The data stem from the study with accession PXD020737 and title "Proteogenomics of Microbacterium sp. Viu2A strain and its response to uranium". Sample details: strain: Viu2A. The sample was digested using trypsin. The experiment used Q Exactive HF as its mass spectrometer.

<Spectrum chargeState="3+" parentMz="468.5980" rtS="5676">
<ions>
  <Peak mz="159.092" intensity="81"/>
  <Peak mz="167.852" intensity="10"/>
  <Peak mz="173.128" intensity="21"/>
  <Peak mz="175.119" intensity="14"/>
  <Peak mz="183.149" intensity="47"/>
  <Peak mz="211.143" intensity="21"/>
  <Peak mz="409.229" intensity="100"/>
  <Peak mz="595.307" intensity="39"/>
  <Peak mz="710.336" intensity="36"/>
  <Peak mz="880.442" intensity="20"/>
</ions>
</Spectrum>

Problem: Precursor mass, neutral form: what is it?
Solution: It comes to 1402.772 Da, via (m/z − 1.00728) × 3.

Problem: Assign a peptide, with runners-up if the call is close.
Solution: LPISLGLDWPHR (0.99)

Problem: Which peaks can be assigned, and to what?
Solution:
y3	409.229
Imm-W	159.092
a2	183.149
y4	595.307
y5	710.336
b2	211.143
y7	880.442
y1	175.119

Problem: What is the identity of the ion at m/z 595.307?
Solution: m/z 595.307 is assigned as y4, that is, the last 4 residues (WPHR), charge 1+.

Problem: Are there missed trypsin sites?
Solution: None present.

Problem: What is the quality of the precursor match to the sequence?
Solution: Calculated m/z 468.5980 implies an error of 0.0 ppm.